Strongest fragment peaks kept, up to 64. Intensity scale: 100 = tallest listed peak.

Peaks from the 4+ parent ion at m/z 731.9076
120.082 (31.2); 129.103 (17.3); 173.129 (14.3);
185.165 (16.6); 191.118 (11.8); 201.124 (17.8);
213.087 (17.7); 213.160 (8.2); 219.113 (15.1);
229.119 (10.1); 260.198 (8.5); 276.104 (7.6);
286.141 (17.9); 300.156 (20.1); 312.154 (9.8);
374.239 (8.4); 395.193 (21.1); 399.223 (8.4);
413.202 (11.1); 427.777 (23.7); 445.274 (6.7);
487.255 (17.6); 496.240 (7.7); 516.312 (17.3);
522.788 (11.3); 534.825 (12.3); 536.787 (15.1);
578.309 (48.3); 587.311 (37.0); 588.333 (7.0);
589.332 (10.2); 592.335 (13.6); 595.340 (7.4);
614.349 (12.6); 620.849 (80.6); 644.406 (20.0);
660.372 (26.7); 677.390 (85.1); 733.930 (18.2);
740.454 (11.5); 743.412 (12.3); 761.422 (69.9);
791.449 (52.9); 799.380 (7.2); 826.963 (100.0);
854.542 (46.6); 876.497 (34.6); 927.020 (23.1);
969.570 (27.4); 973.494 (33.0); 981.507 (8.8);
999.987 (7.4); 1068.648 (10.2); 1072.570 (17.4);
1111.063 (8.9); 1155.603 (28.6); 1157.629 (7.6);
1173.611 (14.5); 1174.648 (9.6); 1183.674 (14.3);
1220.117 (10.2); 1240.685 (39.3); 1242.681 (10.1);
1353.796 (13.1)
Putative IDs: {"FAEKLATPDVTVADIIGDVDPIKAANLK": "very strong"}
Modified residues: none | Chemical formula: C132H218N32O42 | Mass error: +3.6 ppm | Bond coverage: 21 of 27 | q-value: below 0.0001 | Source protein: Magnesium chelatase subunit Chll (Celly_2532, F0RIK5) | Position in protein: 132-159 | Organism: Cellulophaga lytica | Order not shown by the fragments: F1-A2, E3-L5, P8-D9, P21-I22, L27-K28
Fragment matches: y16^2+ (826.96); y13^2+ (677.39); y12^2+ (620.85); b7 (761.42); y15^2+ (791.45); b11-18^2+ (578.31); y8 (854.54); y12 (1240.69); b11^2+ (587.31); y17^2+ (876.50); b9 (973.49); Imm-F (120.08); b11-18 (1155.60); y9 (969.57); b6 (660.37); y8^2+ (427.78); y18^2+ (927.02); internal ADI (300.16); y6 (644.41); y14^2+ (733.93); internal VAD (286.14); internal VT (201.12); internal PD (213.09); b9^2+ (487.26); b10 (1072.57); y5 (516.31); y1-18 (129.10); b10^2+ (536.79); b2 (219.11); b11 (1173.61); y11 (1183.67); internal VT-28 (173.13); y11^2+ (592.34); y10^2+ (534.83); b7-18 (743.41); a2 (191.12); y7-17 (740.45); internal TPDV (413.20); b5 (589.33); y10 (1068.65); internal DI (229.12); internal PDV (312.15); y2 (260.20); y3 (374.24); internal VADI (399.22); y4 (445.27)

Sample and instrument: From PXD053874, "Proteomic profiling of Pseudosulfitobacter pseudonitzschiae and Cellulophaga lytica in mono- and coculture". The study's record names Cellulophaga lytica and Pseudosulfitobacter pseudonitzschiae. Sample conditions: material: cells from agar colonies; medium: RMAR agar (1.2% agar). Proteins were subjected to digestion with trypsin. Which instrument and fragmentation? Orbitrap Exploris 480 and HCD.